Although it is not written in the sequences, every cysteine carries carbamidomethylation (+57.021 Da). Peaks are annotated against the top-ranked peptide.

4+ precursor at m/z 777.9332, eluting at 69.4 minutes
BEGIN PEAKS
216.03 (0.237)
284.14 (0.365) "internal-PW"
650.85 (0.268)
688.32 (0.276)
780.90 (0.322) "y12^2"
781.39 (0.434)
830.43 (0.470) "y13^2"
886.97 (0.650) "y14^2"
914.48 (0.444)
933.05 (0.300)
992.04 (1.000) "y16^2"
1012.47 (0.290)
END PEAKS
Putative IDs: {"VLPWFEQLLPLIVNLICPHRPWPDR": "60%", "anything else": "40%"}

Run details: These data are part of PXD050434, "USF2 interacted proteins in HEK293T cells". Species: Homo sapiens. The sample: strain: HEK293T; material: cells; genotype: overexpression of GFP-USF2; treatment: GFP-Trap pull-down (bait GFP-USF2); extract: GFP-Trap eluate. Enzymatic digestion was performed using trypsin. These are HCD spectra acquired on Orbitrap Exploris 240.